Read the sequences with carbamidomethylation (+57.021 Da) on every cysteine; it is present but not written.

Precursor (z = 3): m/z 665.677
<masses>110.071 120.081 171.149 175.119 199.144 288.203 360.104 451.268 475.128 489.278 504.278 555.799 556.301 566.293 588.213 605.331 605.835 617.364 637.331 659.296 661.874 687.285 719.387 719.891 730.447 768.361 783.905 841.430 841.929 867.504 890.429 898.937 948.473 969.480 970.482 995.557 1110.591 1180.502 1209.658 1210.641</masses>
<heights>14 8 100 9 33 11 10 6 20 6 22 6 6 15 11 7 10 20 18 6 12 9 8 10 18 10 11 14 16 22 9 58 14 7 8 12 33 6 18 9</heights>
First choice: VVDDEDLVDQHLISELR
Estimated confidence: strong
Close rivals: nothing close
Calculated monoisotopic mass: 1993.9956 Da
Bonds covered: 15 of 16
Protein: Coiled-coil domain-containing protein 80 (Ccdc80, Q6QD51)
Location: 685-701
Taxon: Rattus norvegicus
Order not fixed by the main ion series: S14-E15
Peak annotations:
| m/z | ion |
|---|---|
| 110.07 | imm. H |
| 171.15 | a2 |
| 175.12 | y1 |
| 199.14 | b2 |
| 288.20 | y2 |
| 360.10 | int(DDE) |
| 451.27 | int(HLIS) |
| 475.13 | int(DDED) |
| 489.28 | y8-H2O^2+ |
| 504.28 | y4 |
| 555.80 | y9^2+ |
| 556.30 | y9^2+ 13C |
| 605.33 | y10^2+ |
| 605.84 | y10^2+ 13C |
| 617.36 | y5 |
| 661.87 | y11^2+ |
| 719.39 | y12^2+ |
| 719.89 | y12^2+ 13C |
| 730.45 | y6 |
| 783.91 | y13^2+ |
| 841.43 | y14^2+ |
| 841.93 | y14^2+ 13C |
| 867.50 | y7 |
| 890.43 | y15-NH3^2+ |
| 898.94 | y15^2+ |
| 948.47 | y16^2+ |
| 995.56 | y8 |
| 1110.59 | y9 |
| 1209.66 | y10 |

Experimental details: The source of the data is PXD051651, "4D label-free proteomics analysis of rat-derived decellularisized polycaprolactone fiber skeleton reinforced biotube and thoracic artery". Sample organism: Rattus norvegicus. The study profiles the proteins in two decellularized rat-derived scaffolds to judge their capacity to induce vascular regeneration as vascular grafts. It compares a decellularized polycaprolactone fiber skeleton reinforced biotube with decellularized thoracic artery using label-free proteomics. Recorded for this sample: material: decellularized polycaprolactone fiber reinforced biotube. Digested with trypsin. Recorded with HCD fragmentation (instrument: Orbitrap Fusion).